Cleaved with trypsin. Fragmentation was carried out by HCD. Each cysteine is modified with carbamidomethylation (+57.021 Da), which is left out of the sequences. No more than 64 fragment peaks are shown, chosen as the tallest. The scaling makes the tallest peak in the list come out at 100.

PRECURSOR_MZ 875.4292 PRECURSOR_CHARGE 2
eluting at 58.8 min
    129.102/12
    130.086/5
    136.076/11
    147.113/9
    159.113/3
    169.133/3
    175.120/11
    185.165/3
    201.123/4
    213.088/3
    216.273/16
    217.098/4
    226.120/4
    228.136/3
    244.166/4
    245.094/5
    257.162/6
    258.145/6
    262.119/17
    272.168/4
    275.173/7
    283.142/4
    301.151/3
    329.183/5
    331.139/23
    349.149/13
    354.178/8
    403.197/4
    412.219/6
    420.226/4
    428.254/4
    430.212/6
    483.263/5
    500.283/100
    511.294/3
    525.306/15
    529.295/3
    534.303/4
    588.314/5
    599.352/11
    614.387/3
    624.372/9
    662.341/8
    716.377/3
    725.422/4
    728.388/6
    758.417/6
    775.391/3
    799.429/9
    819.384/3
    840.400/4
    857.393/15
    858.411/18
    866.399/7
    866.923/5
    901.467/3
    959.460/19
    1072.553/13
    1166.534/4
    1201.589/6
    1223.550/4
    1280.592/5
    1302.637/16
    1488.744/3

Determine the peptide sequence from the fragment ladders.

The precursor at m/z 875.4292 with charge 2+ has a neutral mass of 1748.844 Da.

y series read C-terminus first; origin at water plus a proton (19.018):
y1 147.113: +128.095 = K
y2 275.173: +128.060 = Q
y4 500.283: +225.110 = a gap (could be P + Q, in either order)
y5 599.352: +99.069 = V
y6 728.388: +129.036 = E
y7 799.429: +71.041 = A
y8 959.460: +160.031 = C(+57.02)
y9 1072.553: +113.093 = L/I
y10 1201.589: +129.036 = E
y11 1302.637: +101.048 = T
y13 1488.744: +186.107 = a gap (could be S + V, in either order)
The last y ion falls 261.11 short of MH+, which corresponds to a gap (could be F + N, in either order)

Reading the b ions from the N-terminus, with a proton (1.007) as the start:
b2 262.119: +261.112 = a gap (could be F + N, in either order)
b3 349.149: +87.030 = S

The complement of y 1302.637 lies 99.07 from b 349.149: V

Putting the steps together: {261.112}SVTELCAEV{225.110}QK. This is not a full sequence. Any L could be I.

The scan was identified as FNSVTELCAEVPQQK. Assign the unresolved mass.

261.112: FN, 261.111 by calculation
225.110: PQ, 225.111 by calculation
The whole peptide comes to 1748.840 Da, against 1748.844 measured.

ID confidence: secure
Explained peaks: 129.102: y1-H2O; 130.086: y1-NH3; 147.113: y1; 201.123: int VT; 226.120: int PQ; 245.094: b2-NH3; 257.162: y2-H2O; 258.145: y2-NH3; 262.119: b2; 275.173: y2; 283.142: int NSV-H2O; 301.151: int NSV; 331.139: b3-H2O; 349.149: b3; 354.178: int PQQ; 430.212: b4-H2O; 483.263: y4-NH3; 500.283: y4; 599.352: y5; 728.388: y6; 799.429: y7; 866.923: prec-NH3++; 959.460: y8; 1072.553: y9; 1201.589: y10; 1302.637: y11; 1488.744: y13